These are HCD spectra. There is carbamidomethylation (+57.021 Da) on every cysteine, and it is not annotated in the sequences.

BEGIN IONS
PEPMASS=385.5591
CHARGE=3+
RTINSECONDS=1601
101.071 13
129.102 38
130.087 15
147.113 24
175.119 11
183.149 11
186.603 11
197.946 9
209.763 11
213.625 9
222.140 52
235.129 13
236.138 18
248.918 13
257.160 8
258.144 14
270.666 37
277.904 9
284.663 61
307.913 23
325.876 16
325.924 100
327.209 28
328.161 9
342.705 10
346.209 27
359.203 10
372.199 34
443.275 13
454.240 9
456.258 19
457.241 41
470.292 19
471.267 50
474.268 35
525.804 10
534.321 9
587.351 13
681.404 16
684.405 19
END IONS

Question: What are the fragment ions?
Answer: 147.113 y1 +K | 346.209 y3 +AQ | 474.268 y4 +Q | 587.351 y5 +L | 684.405 y6 +P | 342.705 y6²⁺ | 470.292 y8²⁺ +RV | 534.321 y9²⁺ +Q | 372.199 b3 +SQR | 186.603 b3²⁺ | 471.267 b4 +V | 236.138 b4²⁺ | 284.663 b5²⁺ +P | 681.404 b6 +L | 129.102 y1-H2O | 130.087 y1-NH3 | 257.160 y2-H2O | 258.144 y2-NH3 | 456.258 y4-H2O | 457.241 y4-NH3 | 525.804 y9-NH3²⁺ | 454.240 b4-NH3 | 443.275 a4 | 328.161 QAQ internal | 101.071 imm Q

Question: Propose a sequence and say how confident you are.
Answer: SQRVPLQAQK (prob. 0.99)

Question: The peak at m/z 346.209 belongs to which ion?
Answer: Peak at m/z 346.209, assigned y3: the last 3 residues (AQK), charge 1+.

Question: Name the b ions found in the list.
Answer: b3, b4, b5 and b6.

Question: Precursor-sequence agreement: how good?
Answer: The m/z calculates to 385.5595, so the error is -1.1 ppm.

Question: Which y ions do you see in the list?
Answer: y1, y3, y4, y5, y6, y8 and y9.